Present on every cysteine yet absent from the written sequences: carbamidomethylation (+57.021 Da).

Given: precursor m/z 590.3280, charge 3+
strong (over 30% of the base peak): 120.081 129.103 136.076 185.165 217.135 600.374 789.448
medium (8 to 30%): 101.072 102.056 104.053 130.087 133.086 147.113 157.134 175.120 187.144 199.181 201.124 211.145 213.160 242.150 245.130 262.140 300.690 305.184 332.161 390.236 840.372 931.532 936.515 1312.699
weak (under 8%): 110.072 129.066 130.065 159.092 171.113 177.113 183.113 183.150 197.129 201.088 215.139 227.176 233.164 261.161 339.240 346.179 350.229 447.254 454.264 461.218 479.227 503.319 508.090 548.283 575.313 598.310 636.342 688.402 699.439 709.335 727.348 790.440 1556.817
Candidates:
  VLPFSFFTMVPIKDK (very high)
Mods: none | Formula: C87H133N17O20S | Calculated monoisotopic mass: 1767.9634 Da | Mass error: -0.7 ppm | Explained intensity: 60% | Backbone bonds with an ion: 9 of 14 | Species: Trypanosoma brucei | Measured neutral mass: 1767.962 Da | Residues the ladder does not order: V1-L2, P3-F4, S5-F7, T8-M9
Assignments: 147.113 = y(1) | 262.140 = y(2) | 390.236 = y(3) | 503.319 = y(4) | 600.374 = y(5) | 300.690 = y(5)++ | 699.439 = y(6) | 931.532 = y(8) | 1312.699 = y(11) | 1556.817 = y(13) | 213.160 = b(2) | 129.103 = y(1)-H2O | 130.087 = y(1)-NH3 | 185.165 = a(2) | 183.150 = internal LP-CO | 197.129 = internal VP | 211.145 = internal LP | 217.135 = internal PF-CO | 245.130 = internal PF | 332.161 = internal PFS | 339.240 = internal PIK | 454.264 = internal PIKD | 479.227 = internal PFSF | 727.348 = internal PFSFFT | 104.053 = immonium M | 120.081 = immonium F

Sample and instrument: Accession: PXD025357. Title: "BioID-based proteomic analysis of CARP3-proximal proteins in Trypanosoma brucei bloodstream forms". organism=Trypanosoma brucei. Recorded for this sample: material: cells; time: bloodstream form. Cleavage enzyme: trypsin. Recorded on Q Exactive. Where isotope peaks gave a fragment's charge, it was converted to its singly charged m/z.